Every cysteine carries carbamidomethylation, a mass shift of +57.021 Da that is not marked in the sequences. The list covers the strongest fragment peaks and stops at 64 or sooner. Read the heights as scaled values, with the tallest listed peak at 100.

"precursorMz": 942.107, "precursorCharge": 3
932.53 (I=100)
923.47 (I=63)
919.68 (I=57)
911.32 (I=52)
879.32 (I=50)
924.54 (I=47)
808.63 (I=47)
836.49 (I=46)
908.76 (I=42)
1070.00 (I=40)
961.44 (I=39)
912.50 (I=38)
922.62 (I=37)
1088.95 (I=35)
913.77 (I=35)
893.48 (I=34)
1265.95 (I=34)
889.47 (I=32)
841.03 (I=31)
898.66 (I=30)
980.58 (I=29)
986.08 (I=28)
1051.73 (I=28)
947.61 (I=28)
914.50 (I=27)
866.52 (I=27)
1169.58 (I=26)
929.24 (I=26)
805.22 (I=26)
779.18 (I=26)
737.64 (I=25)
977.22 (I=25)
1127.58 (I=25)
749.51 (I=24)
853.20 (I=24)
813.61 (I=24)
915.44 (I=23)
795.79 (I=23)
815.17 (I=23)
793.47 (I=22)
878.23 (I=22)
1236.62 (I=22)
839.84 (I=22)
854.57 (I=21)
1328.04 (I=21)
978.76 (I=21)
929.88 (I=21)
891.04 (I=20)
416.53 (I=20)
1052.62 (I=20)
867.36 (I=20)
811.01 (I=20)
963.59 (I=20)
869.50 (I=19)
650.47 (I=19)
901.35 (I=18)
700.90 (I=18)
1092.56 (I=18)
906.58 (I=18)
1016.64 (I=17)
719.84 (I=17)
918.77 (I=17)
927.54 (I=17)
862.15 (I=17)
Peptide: EKLCYVALDFEQEM[+15.9949]ATAASSSSLEK picked at isotope +1
Estimated probability: 70%
Alternatives: EKLCYVALDFEQ[+0.9840]EM[+15.9949]ATAASSSSLEK 20%
Interpreted peaks (first sequence): {"650.47": "y(6)", "737.64": "y(7)", "808.63": "y(8)", "879.32": "y(9)", "1051.73": "y(11)", "866.52": "y(16)^2", "793.47": "b(6)", "1092.56": "b(9)", "813.61": "b(13)^2", "922.62": "b(15)^2", "963.59": "y(10)-NH3", "878.23": "b(14)-H2O^2", "913.77": "b(15)-H2O^2", "980.58": "y(10) or y(18)^2", "1052.62": "y(11) iso1"}

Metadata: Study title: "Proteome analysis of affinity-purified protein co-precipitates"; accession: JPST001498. The specimen is from Mus musculus. Retrovirally transduced 3T3-L1 pre-adipocytes; tandem immunoprecipitation with anti-FLAG then anti-human JMJD1A antibodies; eluted proteins analysed by LC-MS/MS on an LTQ Orbitrap Elite with spectrum counting. Conditions of this sample: strain: 3T3-L1; material: pre-adipocyte cells; treatment: bait: FLAG-tagged human JMJD1A; extract: tandem affinity purification (anti-FLAG then anti-JMJD1A). The enzyme used for digestion was trypsin. Data were collected on LTQ Orbitrap Elite. Expect fragment mass errors of up to 0.5 m/z.